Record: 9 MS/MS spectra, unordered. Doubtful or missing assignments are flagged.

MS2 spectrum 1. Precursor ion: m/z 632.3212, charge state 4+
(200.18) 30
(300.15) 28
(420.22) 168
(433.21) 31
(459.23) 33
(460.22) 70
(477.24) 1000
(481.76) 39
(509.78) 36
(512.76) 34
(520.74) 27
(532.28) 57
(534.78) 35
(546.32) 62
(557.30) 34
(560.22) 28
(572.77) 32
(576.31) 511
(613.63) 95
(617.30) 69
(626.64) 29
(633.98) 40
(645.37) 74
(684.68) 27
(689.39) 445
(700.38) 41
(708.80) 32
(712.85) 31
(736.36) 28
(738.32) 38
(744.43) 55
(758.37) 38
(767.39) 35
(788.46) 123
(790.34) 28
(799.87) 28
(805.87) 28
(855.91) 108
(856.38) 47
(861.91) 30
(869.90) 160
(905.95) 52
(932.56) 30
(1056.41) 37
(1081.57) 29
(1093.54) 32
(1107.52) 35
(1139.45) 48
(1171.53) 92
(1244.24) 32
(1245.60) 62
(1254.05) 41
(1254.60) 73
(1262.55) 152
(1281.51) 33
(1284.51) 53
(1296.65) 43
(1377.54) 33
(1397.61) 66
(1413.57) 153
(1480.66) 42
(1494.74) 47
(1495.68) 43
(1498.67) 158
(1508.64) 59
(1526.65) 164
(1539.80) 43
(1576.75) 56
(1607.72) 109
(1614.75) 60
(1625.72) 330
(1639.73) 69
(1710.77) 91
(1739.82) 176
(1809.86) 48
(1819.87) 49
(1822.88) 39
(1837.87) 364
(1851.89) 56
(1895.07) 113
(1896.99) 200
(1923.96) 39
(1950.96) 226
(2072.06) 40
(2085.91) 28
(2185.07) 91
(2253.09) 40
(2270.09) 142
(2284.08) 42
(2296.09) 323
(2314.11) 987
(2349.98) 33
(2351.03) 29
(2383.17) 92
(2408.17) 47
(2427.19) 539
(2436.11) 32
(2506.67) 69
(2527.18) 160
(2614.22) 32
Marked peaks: y4 at 420.22; y5-18 at 459.23; y5-17 at 460.22; y5 at 477.24; y10^2 at 534.78; y6 at 576.31; y7 at 689.39; y8 at 788.46; b15^2 at 869.90; y12 at 1296.65; b14-18 at 1607.72; b14 at 1625.72; b16-18 at 1819.87; b16 at 1837.87; b17 at 1950.96; y20 at 2185.07; y21-18 at 2296.09; y21 at 2314.11; y22 at 2427.19
Proposed peptide: VLEDSDLKKSDIDEIVLVGGSTR with a calcium ion in place of two protons (+37.947 Da); the site is not settled
Confidence: 90%
Other possibilities: none
Protein's organism: Homo sapiens

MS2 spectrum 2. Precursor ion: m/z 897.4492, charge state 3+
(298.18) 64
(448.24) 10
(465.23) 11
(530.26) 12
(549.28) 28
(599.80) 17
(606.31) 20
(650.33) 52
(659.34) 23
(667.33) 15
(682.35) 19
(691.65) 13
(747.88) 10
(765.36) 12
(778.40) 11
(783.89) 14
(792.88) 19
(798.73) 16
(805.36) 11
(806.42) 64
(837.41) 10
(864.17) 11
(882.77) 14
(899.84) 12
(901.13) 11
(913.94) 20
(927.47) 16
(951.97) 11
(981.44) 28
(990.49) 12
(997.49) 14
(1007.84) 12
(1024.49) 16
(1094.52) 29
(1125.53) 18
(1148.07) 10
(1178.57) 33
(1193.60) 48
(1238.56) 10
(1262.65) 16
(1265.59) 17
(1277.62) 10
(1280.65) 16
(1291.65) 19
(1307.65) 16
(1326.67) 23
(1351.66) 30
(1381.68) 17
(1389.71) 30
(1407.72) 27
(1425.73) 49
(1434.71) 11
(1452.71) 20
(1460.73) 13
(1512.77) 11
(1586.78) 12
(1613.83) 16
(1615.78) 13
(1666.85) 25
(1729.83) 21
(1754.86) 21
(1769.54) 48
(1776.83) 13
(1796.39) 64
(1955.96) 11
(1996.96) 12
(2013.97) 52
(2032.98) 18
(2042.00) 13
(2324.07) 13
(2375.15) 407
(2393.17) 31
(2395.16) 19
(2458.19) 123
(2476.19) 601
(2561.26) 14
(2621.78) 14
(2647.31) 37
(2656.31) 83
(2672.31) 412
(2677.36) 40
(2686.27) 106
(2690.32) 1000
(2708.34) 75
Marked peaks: b3-18 at 298.18; y3 at 448.24; y4 at 549.28; y5 at 650.33; b6-18 at 659.34; b14^2 at 747.88; y7 at 806.42; y9 at 1024.49; y10 at 1125.53; y11-18 at 1178.57; y12 at 1265.59; b12 at 1326.67; b13-18 at 1407.72; b13 at 1425.73; y14-17 at 1460.73; b16 at 1666.85; y19-17 at 1996.96; y19 at 2013.97; y22 at 2375.15; y23-18 at 2458.19; y23 at 2476.19; precursor at 2690.32
Proposed peptide: LTTPTYGDLNHLVS[-18.0106]ATMSGVTTC[+57.0215]LR
Confidence: 25%
Other possibilities: LTTPTYGDLNHLVSAT[-18.0106]MSGVTTC[+57.0215]LR - 10%; another sequence or form - 65%

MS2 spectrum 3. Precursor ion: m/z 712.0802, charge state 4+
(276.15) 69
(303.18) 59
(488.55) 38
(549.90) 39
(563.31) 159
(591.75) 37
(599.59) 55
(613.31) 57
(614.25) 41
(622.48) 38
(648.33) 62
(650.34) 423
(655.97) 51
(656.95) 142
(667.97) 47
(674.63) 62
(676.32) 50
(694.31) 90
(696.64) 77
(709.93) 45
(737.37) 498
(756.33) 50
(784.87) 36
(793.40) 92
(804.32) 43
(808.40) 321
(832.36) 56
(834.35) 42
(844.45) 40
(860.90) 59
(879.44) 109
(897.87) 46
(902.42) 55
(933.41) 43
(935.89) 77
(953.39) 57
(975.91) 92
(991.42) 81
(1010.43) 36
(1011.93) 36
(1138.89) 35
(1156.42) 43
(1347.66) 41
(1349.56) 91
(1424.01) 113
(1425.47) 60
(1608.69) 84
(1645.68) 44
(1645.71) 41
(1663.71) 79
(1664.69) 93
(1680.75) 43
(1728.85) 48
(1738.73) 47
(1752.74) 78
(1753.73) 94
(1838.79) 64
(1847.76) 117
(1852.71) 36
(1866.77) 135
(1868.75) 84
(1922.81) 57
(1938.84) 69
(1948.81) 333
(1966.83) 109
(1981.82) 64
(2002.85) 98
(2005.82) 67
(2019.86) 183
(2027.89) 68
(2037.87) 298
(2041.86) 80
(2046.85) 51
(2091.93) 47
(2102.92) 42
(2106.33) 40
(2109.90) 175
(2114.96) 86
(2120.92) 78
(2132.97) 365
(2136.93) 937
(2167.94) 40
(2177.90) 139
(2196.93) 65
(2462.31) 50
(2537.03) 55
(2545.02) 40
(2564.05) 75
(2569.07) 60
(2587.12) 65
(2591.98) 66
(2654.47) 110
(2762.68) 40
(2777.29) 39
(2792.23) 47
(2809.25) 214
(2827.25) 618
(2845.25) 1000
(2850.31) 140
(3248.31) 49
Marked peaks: y2 at 276.15; y5 at 563.31; y6 at 650.34; b5-18 at 676.32; b5 at 694.31; y7 at 737.37; b6 at 793.40; y8 at 808.40; b13^2 at 832.36; y9 at 879.44; b14^2 at 897.87; b15^2 at 933.41; y18^2 at 991.42; b17-18^2 at 1010.43; y13 at 1349.56; b13-18 at 1645.71; b13 at 1663.71; y16 at 1753.73; b15-18 at 1847.76; y17 at 1868.75; a16 at 1938.84; b16-18 at 1948.81; b16 at 1966.83; y18 at 1981.82; b17-18 at 2019.86; b17 at 2037.87; b19-18 at 2177.90; precursor at 2845.25
Proposed peptide: EKLC[+57.0215]YVALDFEQEMATAASSSSLEK with a potassium ion in place of a proton (+37.956 Da) (unlocalised)
Confidence: 90%
Other possibilities: none

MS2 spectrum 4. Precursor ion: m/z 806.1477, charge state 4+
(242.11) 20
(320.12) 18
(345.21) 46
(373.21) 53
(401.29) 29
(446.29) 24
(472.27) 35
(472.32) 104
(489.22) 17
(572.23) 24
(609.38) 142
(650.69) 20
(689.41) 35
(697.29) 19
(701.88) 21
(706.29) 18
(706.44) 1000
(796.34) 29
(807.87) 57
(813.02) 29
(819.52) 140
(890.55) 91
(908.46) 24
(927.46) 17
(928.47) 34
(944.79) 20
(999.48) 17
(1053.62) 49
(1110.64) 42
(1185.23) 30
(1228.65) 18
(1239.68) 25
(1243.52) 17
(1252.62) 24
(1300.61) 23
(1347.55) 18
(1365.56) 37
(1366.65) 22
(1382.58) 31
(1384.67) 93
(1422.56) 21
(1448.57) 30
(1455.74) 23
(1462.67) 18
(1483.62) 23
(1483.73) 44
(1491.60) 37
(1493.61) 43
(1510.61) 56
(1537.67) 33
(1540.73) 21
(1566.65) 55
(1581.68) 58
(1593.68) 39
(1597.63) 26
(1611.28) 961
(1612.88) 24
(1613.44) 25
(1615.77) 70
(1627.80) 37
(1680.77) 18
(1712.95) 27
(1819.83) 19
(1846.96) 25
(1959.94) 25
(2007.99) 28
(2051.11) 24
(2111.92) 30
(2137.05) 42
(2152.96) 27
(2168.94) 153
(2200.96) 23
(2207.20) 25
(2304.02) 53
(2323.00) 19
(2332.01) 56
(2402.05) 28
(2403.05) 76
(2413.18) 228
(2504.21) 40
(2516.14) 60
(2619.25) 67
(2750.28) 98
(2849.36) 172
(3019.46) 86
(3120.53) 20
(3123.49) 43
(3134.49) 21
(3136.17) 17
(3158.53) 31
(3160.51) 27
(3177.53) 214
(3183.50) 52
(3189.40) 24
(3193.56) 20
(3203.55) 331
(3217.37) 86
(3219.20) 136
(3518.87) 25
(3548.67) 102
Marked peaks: b3-18 at 242.11; y6-17^2 at 345.21; b4 at 373.21; y3 at 401.29; b5 at 472.27; y4 at 472.32; y5 at 609.38; y17^3 at 650.69; y6-17 at 689.41; y12^2 at 701.88; y6 at 706.44; b16-18^2 at 796.34; y7 at 819.52; y8 at 890.55; y9 at 1053.62; y10 at 1110.64; y11 at 1239.68; y23^2 at 1252.62; y25-18^2 at 1366.65; b15 at 1510.61; precursor^2 at 1611.28; y14 at 1612.88; b18 at 1819.83; y18 at 2051.11; b20 at 2111.92; b21 at 2168.94; y20 at 2207.20; a22 at 2304.02; b22 at 2332.01; b23 at 2403.05; y23 at 2504.21; b24 at 2516.14; y24 at 2619.25; y26 at 2849.36; y28 at 3019.46; y29 at 3120.53
Proposed peptide: TTGIVMDSGDGVTHTVPIYEGYALPHAILR with a calcium ion in place of two protons (+37.947 Da); the site is not settled
Confidence: 90%
Other possibilities: none

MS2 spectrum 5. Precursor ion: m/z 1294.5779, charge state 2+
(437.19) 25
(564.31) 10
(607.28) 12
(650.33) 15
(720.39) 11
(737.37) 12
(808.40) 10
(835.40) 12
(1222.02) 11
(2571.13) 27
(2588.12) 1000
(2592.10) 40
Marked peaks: b3 at 437.19; b5 at 607.28; y6 at 650.33; y7 at 737.37; y8 at 808.40; b7 at 835.40
Proposed peptide: LC[+57.0215]YVALDFEQEM[+15.9949]ATAASSSSLEK + a sodium ion in place of a proton (+21.982 Da) (site open)
Confidence: 40%
Other possibilities: another sequence or form - 60%

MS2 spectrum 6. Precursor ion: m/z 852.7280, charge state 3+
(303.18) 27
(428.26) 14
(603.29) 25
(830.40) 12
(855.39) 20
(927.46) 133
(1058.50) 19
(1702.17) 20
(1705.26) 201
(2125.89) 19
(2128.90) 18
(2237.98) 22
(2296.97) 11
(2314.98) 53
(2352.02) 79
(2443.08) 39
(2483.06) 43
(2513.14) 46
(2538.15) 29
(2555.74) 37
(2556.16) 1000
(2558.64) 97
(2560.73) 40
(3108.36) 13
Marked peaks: b3 at 428.26; y20 at 2128.90; y21-18 at 2296.97; y21 at 2314.98; y22 at 2443.08; precursor at 2556.16
Proposed peptide: IKWGDAGAEYVVESTGVFTTMEK + a calcium ion in place of two protons (+37.947 Da) (site open)
Confidence: 40%
Other possibilities: another sequence or form - 60%

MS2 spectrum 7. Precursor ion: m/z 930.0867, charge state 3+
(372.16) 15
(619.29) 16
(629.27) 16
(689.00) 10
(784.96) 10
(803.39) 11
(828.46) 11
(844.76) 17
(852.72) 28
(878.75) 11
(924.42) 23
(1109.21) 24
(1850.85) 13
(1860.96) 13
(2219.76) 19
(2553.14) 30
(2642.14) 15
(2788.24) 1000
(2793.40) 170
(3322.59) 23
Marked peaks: no ion series assigned
Proposed peptide: no confident match

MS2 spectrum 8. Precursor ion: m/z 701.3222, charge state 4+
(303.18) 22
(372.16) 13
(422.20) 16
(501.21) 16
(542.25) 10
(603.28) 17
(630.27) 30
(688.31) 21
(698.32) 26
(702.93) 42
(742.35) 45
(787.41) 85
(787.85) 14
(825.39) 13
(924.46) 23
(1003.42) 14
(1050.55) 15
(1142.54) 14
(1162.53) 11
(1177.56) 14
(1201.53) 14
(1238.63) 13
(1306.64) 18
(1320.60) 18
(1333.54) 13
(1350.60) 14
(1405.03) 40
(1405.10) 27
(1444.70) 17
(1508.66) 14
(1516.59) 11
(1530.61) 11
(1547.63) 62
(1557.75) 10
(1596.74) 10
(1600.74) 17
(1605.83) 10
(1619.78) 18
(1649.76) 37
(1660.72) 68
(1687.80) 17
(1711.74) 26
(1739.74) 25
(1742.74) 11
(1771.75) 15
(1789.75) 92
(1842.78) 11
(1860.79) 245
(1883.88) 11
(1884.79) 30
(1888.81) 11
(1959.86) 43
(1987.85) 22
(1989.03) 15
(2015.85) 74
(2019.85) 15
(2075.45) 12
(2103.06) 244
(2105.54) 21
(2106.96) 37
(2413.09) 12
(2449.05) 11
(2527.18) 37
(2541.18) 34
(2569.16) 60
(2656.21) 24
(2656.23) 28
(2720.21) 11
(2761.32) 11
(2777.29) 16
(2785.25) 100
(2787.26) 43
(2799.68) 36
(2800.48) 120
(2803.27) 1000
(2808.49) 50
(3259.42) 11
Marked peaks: no ion series assigned
Proposed peptide: no peptide assigned

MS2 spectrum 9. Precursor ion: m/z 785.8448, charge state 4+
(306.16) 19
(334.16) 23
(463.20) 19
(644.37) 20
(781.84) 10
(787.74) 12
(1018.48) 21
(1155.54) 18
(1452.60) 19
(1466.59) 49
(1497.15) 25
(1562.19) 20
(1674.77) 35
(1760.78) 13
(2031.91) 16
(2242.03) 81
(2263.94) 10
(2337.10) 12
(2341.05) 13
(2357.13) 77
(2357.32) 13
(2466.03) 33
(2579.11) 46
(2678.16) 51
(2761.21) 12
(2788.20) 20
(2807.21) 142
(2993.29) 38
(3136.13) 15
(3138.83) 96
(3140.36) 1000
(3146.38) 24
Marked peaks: a2 at 306.16; b2 at 334.16; b3 at 463.20; y5 at 644.37; y9 at 1018.48; y10 at 1155.54; b12 at 1466.59; y26^2 at 1497.15; y15 at 1674.77; y20 at 2263.94; y22 at 2466.03; y23 at 2579.11; y24 at 2678.16; y25 at 2807.21; y26 at 2993.29; precursor at 3140.36
Proposed peptide: FWEVISDEHGIDPTGTYHGDSDLQLDR plus a calcium ion in place of two protons (+37.947 Da), site not determined
Confidence: 40%
Other possibilities: another sequence or form - 60%

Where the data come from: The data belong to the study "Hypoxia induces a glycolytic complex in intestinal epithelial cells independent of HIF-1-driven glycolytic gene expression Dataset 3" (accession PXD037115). Biological source: Homo sapiens. The study asks how hypoxia promotes glycolysis beyond HIF-1-driven transcription of glycolytic enzymes. Rate-limiting glycolytic enzymes were immunoprecipitated from Caco-2 intestinal epithelial cells kept in normoxia or hypoxia (1% O2), and their interactomes were analysed by mass spectrometry. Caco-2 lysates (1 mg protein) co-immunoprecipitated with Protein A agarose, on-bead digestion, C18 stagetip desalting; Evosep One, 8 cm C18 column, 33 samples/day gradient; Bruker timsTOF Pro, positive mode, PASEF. Cleavage enzyme: trypsin. Note that fragments of known charge are reported as if singly charged.